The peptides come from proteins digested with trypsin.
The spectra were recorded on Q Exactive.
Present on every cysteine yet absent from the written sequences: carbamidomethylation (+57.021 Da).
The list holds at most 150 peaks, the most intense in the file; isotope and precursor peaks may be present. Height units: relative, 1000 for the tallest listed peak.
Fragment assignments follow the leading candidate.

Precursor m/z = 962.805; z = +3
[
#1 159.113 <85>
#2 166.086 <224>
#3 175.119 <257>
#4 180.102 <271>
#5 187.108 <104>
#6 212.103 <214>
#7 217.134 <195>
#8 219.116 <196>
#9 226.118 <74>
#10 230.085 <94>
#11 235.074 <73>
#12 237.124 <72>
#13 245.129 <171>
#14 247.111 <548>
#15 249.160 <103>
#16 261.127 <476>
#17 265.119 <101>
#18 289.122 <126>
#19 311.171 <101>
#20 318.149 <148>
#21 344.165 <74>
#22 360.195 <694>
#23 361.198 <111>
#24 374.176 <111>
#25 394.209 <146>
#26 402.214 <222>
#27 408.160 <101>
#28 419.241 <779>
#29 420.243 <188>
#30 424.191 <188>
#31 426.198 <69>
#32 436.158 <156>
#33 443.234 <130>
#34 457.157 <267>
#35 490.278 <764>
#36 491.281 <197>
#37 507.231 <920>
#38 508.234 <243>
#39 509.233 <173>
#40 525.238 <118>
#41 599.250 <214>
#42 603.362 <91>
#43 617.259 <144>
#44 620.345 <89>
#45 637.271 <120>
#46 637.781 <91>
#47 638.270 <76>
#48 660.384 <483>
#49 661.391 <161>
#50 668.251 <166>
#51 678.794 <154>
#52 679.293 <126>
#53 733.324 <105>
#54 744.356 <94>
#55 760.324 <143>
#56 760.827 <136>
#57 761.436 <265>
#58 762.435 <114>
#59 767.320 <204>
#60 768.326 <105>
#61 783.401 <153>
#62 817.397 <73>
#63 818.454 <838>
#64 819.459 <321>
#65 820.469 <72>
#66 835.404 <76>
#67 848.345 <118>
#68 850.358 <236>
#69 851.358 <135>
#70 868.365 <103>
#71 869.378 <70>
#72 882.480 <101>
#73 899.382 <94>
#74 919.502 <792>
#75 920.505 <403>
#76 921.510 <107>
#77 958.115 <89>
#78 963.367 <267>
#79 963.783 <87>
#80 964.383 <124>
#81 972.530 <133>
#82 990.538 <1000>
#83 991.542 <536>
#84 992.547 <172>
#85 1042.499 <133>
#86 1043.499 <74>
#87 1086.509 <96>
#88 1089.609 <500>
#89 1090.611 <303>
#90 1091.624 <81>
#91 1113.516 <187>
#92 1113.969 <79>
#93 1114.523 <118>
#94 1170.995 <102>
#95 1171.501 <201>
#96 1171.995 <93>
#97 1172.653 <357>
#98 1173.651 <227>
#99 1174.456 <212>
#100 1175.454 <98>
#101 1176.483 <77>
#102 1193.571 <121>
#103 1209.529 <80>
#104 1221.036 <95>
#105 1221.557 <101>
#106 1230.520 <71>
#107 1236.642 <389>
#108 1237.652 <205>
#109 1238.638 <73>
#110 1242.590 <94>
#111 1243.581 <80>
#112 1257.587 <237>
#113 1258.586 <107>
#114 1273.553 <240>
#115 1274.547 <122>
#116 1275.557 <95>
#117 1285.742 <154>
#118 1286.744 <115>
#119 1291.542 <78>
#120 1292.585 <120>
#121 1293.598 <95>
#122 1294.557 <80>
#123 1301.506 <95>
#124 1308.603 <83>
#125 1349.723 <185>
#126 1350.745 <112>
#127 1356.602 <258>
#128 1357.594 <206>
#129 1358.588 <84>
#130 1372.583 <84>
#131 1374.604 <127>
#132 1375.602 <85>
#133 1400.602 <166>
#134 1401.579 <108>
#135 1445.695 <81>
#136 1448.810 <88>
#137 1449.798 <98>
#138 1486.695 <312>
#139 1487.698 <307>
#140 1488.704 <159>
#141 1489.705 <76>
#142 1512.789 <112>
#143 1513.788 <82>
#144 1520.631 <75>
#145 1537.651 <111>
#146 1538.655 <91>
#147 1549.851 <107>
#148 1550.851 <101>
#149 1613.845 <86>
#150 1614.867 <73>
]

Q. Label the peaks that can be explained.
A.
ion	m/z
y(1) +R	175.119
y(3) +PF	419.241
y(4) +A	490.278
y(5) +I	603.362
y(6) +G	660.384
y(7) +T	761.436
y(8) +G	818.454
y(9) +T	919.502
y(10) +A	990.538
y(11) +V	1089.609
y(12) +M[+15.9949]	1236.642
y(13) +I	1349.723
y(14) +Y	1512.789
y(15) +T	1613.845
b(13)	1537.651
y(3)-NH3	402.214
y(10)-H2O	972.530
int. M[+15.9949]VA	318.149
int. IM[+15.9949]V	360.195
int. YIM[+15.9949]	424.191
int. PEDD	457.157
int. TYIM[+15.9949]	525.238
int. PEDDPN	668.251
int. IM[+15.9949]V isotope	361.198
y(3) isotope	420.243
y(4) isotope	491.281
y(6) isotope	661.391
y(7) isotope	762.435
y(8) isotope	819.459
y(8) 2nd isotope	820.469
y(9) isotope	920.505
y(9) 2nd isotope	921.510
y(10) isotope	991.542
y(10) 2nd isotope	992.547
y(11) isotope	1090.611
y(11) 2nd isotope	1091.624
y(12) isotope	1237.652
y(14) isotope	1513.788
b(13) isotope	1538.655

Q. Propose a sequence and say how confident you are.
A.
* VMLMPEDDPNMTYIM[+15.9949]VATGTGIAPFR | 95%

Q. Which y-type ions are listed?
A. y1, y3, y4, y5, y6, y7, y8, y9, y10, y11, y12, y13, y14 and y15.

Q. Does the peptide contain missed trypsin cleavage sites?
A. No missed sites.

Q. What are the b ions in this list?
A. b13.